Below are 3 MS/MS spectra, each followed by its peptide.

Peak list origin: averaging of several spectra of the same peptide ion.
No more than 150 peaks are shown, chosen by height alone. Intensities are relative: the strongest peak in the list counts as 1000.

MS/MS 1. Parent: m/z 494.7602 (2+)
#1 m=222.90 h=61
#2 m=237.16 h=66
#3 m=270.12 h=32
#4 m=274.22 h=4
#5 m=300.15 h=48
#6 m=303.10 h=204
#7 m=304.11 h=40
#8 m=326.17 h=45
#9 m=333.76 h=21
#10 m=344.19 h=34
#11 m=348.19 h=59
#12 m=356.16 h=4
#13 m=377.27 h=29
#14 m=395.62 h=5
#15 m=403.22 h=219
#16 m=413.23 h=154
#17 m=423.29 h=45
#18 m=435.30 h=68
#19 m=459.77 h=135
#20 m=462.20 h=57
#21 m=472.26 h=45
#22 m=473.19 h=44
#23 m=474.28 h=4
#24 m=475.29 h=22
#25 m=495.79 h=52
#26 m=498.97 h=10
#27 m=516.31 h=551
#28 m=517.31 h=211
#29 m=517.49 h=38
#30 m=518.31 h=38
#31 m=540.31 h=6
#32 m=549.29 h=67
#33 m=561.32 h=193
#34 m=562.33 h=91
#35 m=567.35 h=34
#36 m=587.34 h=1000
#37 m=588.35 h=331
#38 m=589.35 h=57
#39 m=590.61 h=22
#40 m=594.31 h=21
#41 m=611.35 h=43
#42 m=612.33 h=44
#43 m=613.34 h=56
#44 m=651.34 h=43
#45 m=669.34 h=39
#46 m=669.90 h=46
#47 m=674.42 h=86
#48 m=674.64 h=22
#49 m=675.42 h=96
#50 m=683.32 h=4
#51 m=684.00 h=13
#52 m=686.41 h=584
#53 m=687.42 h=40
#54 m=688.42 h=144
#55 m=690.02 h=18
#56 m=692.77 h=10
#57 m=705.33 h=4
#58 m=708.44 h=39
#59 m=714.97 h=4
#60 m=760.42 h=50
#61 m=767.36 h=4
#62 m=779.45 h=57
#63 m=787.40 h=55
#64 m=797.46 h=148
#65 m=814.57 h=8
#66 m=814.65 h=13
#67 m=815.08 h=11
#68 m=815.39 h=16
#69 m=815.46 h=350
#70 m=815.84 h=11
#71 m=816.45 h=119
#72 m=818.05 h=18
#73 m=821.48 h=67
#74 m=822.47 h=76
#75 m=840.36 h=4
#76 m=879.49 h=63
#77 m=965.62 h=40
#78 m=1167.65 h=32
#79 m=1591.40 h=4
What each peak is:
300.15  int(EVA)
303.10  b2
304.11  b2 iso1
403.22  y3
413.23  int(EVAL)
516.31  y4
517.31  y4 iso1
518.31  y4 iso2
587.34  y5
588.35  y5 iso1
589.35  y5 iso2
686.41  y6
687.42  y6 iso1
815.46  y7
816.45  y7 iso1
Interpretation: [Acetyl]-MEVALVER
Reliability: near certain

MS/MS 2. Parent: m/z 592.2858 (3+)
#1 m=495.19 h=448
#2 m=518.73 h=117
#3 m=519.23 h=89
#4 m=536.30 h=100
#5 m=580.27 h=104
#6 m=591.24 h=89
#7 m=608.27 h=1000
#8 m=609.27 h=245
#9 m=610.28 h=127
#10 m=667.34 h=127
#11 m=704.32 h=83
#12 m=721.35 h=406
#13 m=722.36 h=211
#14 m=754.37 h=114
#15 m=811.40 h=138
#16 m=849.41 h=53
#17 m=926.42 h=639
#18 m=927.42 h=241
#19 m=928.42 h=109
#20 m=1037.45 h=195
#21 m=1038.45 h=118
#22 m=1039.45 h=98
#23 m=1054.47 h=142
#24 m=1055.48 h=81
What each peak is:
495.19  b4
518.73  y9-H2O^2
519.23  y9-H2O^2 iso1
536.30  y4
580.27  a5
608.27  b5
609.27  b5 iso1
610.28  b5 iso2
667.34  y5
704.32  b6-NH3
721.35  b6
722.36  b6 iso1
754.37  y6
811.40  y7
849.41  b7
926.42  y8
927.42  y8 iso1
928.42  y8 iso2
1037.45  y9-NH3
1038.45  y9-NH3 iso1
1039.45  y9-NH3 iso2
1054.47  y9
1055.48  y9 iso1
Interpretation: NHDQLLQN[Deamidated]GSMLEFK
Reliability: near certain

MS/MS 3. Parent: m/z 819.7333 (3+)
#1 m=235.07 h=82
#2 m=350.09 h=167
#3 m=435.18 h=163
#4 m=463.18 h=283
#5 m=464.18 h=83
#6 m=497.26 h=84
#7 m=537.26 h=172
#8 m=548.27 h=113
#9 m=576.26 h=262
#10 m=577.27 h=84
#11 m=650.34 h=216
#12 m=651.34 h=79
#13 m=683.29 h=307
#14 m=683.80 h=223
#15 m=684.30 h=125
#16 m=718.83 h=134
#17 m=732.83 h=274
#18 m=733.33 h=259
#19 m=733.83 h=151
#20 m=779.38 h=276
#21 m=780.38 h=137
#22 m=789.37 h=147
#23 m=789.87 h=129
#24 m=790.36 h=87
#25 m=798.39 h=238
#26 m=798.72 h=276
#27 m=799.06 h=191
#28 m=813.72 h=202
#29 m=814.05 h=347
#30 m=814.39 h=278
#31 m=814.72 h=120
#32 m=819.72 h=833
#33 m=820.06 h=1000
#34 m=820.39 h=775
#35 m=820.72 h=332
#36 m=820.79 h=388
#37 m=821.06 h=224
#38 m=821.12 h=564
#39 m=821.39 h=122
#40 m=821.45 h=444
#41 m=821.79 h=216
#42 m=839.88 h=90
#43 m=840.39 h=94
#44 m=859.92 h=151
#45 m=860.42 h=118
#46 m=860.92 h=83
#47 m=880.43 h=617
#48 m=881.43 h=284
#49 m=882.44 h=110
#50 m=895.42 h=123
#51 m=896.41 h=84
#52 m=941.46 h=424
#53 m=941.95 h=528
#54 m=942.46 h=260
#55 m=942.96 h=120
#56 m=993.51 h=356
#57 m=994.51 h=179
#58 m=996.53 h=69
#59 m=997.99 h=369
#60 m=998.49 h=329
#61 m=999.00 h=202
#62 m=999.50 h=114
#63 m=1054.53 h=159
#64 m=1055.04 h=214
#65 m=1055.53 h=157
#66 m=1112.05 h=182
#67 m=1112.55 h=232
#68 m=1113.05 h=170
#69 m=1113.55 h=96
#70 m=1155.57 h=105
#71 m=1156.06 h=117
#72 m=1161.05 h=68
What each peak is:
235.07  b2
350.09  b3
435.18  a4
463.18  b4
464.18  b4 iso1
497.26  y8^2
537.26  y4
548.27  a5
576.26  b5
577.27  b5 iso1
650.34  y5
651.34  y5 iso1
683.29  b11^2
683.80  b11^2 iso1
684.30  b11^2 iso2
732.83  b12^2
733.33  b12^2 iso1
733.83  b12^2 iso2
779.38  y6
780.38  y6 iso1
789.37  b13^2
789.87  b13^2 iso1
790.36  b13^2 iso2
798.39  prec-CH4SO^3
798.72  prec-CH4SO^3 iso1
799.06  prec-CH4SO^3 iso2
813.72  prec-H2O^3
814.05  prec-NH3^3
814.39  prec-NH3^3 iso1
814.72  prec-NH3^3 iso2
819.72  prec^3
820.06  prec^3 iso1
820.39  prec^3 iso2
820.72  prec^3 iso3
839.88  b14^2
840.39  b14^2 iso1
859.92  y14^2
860.42  y14^2 iso1
860.92  y14^2 iso2
880.43  y7
881.43  y7 iso1
882.44  y7 iso2
895.42  b7
896.41  b7 iso1
941.46  y15^2
941.95  y15^2 iso1
942.46  y15^2 iso2
942.96  y15^2 iso3
993.51  y8
994.51  y8 iso1
997.99  y16^2
998.49  y16^2 iso1
999.00  y16^2 iso2
999.50  y16^2 iso3
1054.53  y17^2
1055.04  y17^2 iso1
1055.53  y17^2 iso2
1112.05  y18^2
1112.55  y18^2 iso1
1113.05  y18^2 iso2
1113.55  y18^2 iso3
1155.57  y19^2
1156.06  y19^2 iso1
Interpretation: M[Oxidation]SDLIYRPEDEVLTELENFK
Reliability: near certain

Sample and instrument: Organism of origin: Zea mays. The spectra were recorded with CID fragmentation.